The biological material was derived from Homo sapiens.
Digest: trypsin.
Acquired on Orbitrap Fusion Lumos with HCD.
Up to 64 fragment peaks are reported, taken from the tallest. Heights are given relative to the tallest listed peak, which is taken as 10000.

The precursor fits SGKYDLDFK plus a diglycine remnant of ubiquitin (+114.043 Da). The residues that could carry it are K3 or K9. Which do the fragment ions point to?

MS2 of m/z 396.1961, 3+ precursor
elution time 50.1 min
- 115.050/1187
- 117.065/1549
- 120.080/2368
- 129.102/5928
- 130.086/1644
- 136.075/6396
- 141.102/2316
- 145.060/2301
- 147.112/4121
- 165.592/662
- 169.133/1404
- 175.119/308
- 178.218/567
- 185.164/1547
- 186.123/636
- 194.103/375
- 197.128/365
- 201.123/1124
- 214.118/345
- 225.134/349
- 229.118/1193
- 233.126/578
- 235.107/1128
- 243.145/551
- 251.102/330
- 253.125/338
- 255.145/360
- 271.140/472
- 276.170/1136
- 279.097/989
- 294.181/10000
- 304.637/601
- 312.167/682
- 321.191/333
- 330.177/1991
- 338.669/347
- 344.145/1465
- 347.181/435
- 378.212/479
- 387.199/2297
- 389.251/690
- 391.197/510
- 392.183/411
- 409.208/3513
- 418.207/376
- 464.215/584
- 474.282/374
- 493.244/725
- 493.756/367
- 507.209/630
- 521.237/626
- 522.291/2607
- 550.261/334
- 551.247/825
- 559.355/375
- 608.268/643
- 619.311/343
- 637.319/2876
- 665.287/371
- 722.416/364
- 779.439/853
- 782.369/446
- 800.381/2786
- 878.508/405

The answer is K3, corresponding to SGK(gg)YDLDFK. K3 accounts for y1 at 147.112, y2 at 294.181 and y3 at 409.208, which K9 cannot do.

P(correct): 99%
Labelled peaks:
147.112	y1
294.181	y2
409.208	y3
522.291	y4
637.319	y5
800.381	y6
145.060	b2
387.199	b3
194.103	b3++
550.261	b4
665.287	b5
129.102	y1-H2O
130.086	y1-NH3
276.170	y2-H2O
391.197	y3-H2O
392.183	y3-NH3
619.311	y5-H2O
782.369	y6-H2O
117.065	a2
201.123	int(DL-CO)
229.118	int(DL)
251.102	int(YD-CO)
279.097	int(YD)
344.145	int(DLD)
507.209	int(YDLD)
521.237	int(K(gg)YD)
120.080	F immonium
136.075	Y immonium